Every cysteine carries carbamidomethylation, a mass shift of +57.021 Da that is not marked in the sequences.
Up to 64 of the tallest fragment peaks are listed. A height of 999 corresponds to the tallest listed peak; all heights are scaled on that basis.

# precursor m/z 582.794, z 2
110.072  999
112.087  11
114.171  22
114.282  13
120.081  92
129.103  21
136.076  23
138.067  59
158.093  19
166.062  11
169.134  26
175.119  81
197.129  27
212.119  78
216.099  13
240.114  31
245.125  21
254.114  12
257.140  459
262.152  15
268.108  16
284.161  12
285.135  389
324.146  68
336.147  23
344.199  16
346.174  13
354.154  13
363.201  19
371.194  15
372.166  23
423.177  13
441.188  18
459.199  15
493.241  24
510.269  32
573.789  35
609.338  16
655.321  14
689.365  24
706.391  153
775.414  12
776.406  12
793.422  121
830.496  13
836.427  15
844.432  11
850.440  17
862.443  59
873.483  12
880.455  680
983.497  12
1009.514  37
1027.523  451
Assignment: HFSSPVFTSR (confident, 99%)
Molecular formula: C53H77N15O15 | Theoretical neutral mass: 1163.5724 Da | Cleavages seen: 9 of 9 | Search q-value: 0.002 | Protein: Keratin, type II cytoskeletal 7 (KRT7, P08729) | Specificity: one end was not made by the enzyme | Order not shown by the fragments: none
Identified fragments: 110.07 H immonium, 112.09 R-NH3 immonium, 120.08 F immonium, 158.09 y1-NH3, 169.13 int PV-CO, 175.12 y1, 197.13 int PV, 245.13 y2-NH3, 257.14 a2, 262.15 y2, 284.16 int SPV, 285.14 b2, 344.20 int PVF, 346.17 y3-NH3, 354.15 b3-H2O, 363.20 y3, 371.19 int SSPV, 372.17 b3, 441.19 b4-H2O, 459.20 b4, 493.24 y4-NH3, 510.27 y4, 573.79 precursor-H2O^2, 609.34 y5, 655.32 b6, 689.37 y6-NH3, 706.39 y6, 775.41 y7-H2O, 793.42 y7, 862.44 y8-H2O, 880.46 y8, 1009.51 y9-H2O, 1027.52 y9

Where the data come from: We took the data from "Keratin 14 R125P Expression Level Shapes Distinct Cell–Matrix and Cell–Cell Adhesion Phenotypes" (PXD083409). Material from Homo sapiens was analysed. Conditions of this sample: material: integrin adhesion complexes from keratinocytes; time: 72 h culture; extract: DTBP-crosslinked integrin adhesion complex isolation, in-gel trypsin digestion. Peptides were generated by digestion with trypsin. The instrument used was Q Exactive HF.